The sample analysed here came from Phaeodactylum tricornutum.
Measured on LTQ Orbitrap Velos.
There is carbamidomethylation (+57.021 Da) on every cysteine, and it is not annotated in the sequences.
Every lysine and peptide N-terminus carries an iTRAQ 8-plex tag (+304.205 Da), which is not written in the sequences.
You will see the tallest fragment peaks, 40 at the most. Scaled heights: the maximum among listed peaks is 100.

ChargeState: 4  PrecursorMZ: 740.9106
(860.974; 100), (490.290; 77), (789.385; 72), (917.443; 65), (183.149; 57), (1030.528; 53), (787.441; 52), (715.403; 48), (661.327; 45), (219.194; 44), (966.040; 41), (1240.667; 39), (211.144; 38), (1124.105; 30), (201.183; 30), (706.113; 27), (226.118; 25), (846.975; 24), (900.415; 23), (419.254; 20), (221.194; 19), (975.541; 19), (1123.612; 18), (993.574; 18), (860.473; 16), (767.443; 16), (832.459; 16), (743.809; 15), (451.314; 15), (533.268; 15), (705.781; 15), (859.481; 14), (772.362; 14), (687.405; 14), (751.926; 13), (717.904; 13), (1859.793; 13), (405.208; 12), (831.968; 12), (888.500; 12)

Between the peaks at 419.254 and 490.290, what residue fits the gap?
Here the gap is 71.036, a match for alanine (A) with its residue mass of 71.037.

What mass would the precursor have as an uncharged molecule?
Multiplying (m/z − 1.00728) by 4 gives a neutral mass of 2959.613 Da.

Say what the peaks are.
183.149 = int PI-CO | 211.144 = int PI | 226.118 = int PQ | 405.208 = y3 | 419.254 = b1 | 490.290 = b2 | 533.268 = y4 | 661.327 = y5 | 687.405 = b7++ | 715.403 = b4 | 751.926 = b8++ | 772.362 = y6-NH3 | 787.441 = b9++ | 789.385 = y6 | 859.481 = int PEKEA | 860.974 = b10++ | 900.415 = y7-NH3 | 917.443 = y7 | 966.040 = b12++ | 1030.528 = y8 | 1123.612 = y16++ | 1124.105 = y16++ isotope | 1240.667 = y10

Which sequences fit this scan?
1. NAPQPEKEAFPILQQQQETR [99%]

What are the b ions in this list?
b1, b2, b4, b7, b8, b9, b10 and b12.

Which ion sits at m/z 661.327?
m/z 661.327 is y5: the last 5 residues (QQETR), charge 1+.

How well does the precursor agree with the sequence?
The error is +5.3 ppm, given a calculated m/z of 740.9067.

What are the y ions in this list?
y3, y4, y5, y6, y7, y8, y10 and y16.